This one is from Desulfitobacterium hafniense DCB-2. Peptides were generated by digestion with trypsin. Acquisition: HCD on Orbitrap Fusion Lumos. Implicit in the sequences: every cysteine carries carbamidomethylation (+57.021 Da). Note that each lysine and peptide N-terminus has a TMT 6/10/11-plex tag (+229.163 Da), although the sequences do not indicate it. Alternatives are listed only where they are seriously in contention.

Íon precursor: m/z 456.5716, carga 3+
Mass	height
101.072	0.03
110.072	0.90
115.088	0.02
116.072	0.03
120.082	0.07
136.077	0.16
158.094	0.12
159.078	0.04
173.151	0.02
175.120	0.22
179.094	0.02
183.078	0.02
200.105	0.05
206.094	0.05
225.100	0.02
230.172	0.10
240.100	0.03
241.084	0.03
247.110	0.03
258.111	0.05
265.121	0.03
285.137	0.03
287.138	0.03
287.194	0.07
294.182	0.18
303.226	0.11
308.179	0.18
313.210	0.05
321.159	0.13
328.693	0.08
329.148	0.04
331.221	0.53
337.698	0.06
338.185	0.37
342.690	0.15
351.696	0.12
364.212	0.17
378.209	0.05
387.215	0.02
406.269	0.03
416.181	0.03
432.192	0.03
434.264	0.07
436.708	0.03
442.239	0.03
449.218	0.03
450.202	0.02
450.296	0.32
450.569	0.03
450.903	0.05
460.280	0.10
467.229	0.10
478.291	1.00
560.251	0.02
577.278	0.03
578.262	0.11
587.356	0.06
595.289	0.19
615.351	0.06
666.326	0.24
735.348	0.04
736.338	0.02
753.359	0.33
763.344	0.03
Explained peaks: 175.120 = y1; 338.185 = y2; 467.229 = y3; 595.289 = y4; 666.326 = y5; 753.359 = y6; 331.221 = b1; 478.291 = b2; 615.351 = b3; 308.179 = b3(2+); 351.696 = b4(2+); 387.215 = b5(2+); 158.094 = y1-17; 321.159 = y2-17; 449.218 = y3-18; 450.202 = y3-17; 577.278 = y4-18; 578.262 = y4-17; 735.348 = y6-18; 736.338 = y6-17; 436.708 = y7-18(2+); 460.280 = b2-18; 342.690 = b4-18(2+); 378.209 = b5-18(2+); 442.239 = b6-18(2+); 303.226 = a1; 450.296 = a2; 587.356 = a3; 450.569 = precursor-18(3+); 159.078 = internal SA; 200.105 = internal AQ; 225.100 = internal HS; 240.100 = internal QE-18; 258.111 = internal QE; 285.137 = internal FH; 287.138 = internal SAQ; 329.148 = internal AQE; 416.181 = internal SAQE; 101.072 = imm. Q; 110.072 = imm. H; 120.082 = imm. F; 136.077 = imm. Y; 230.172 = whole tag; 450.903 = precursor-18(3+) isotope
Rank 1: TFHSAQEYR - 99%
Mods: only the fixed ones
Molecular formula: C58[13C]4H91N16[15N]O18
Explained intensity: 86%
Cleavages seen: 8 of 8
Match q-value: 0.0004
From protein: Putative anti-sigma regulatory factor, serine/threonine protein kinase (Dhaf_4432, B8FVN5)
Location: 9-17
Taxon: Desulfitobacterium hafniense
Precursor neutral mass: 1366.693 Da